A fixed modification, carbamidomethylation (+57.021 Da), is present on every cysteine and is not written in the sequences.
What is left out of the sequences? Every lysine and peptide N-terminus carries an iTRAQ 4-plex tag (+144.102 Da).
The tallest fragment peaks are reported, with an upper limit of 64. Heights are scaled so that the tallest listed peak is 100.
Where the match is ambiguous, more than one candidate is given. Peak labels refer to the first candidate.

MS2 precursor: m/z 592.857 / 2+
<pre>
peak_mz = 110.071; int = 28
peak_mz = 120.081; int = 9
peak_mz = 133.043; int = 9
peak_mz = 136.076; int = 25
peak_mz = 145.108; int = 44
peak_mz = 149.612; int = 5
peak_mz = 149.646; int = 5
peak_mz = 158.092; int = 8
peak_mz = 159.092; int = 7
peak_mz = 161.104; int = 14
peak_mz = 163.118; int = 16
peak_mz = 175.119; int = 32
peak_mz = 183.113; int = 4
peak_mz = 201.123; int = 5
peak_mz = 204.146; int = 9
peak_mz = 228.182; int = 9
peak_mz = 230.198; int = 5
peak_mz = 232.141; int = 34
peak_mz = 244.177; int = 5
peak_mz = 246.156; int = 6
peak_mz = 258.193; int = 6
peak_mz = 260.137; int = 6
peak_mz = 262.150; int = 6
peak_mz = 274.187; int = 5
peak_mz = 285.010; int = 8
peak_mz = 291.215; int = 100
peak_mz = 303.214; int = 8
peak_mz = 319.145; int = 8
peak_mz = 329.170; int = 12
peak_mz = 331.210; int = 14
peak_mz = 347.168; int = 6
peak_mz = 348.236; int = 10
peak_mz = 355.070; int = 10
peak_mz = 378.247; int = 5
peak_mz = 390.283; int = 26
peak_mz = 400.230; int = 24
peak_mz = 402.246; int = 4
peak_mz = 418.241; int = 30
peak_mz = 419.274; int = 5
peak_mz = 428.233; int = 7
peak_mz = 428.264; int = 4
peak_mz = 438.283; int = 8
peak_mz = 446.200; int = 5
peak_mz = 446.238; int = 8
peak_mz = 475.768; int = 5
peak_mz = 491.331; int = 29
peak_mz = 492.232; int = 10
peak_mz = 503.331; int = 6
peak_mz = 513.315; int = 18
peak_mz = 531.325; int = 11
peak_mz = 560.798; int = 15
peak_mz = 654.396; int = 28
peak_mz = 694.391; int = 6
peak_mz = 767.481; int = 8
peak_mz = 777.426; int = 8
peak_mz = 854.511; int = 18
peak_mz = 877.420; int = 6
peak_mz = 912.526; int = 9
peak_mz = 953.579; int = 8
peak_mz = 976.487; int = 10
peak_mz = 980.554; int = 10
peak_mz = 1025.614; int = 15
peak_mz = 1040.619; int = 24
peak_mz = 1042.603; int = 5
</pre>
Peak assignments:
mz,ion
291.22,y1
145.11,intact tag
232.14,b1
418.24,b3
491.33,y3
654.40,y4
390.28,y2
136.08,immonium Y
400.23,b3-H2O
513.32,b4-H2O
854.51,y6
331.21,b2
531.33,b4
204.15,a1
777.43,b6-H2O
767.48,y5
303.21,a2
953.58,y7
694.39,b5
503.33,a4
201.12,internal-SL
274.19,y1-NH3
183.11,internal-SL-H2O
Rank 1: SVSLYTVK (prob. 0.99)
Modified residues: only the fixed ones
Elemental formula: C49[13C]6H93N11[15N]2O15
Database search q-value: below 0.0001
Protein match: Neurolysin, mitochondrial (Nln, Q91YP2)
Location: 417-424
Organism: Mus musculus
Residues whose order the peaks leave open: none

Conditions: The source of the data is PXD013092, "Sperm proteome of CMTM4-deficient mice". The analysed material came from Mus musculus. Experimental condition: material: sperm; itraq mix: Cmtm4 knockout and wild type. Digest: trypsin. Source instrument: Q Exactive.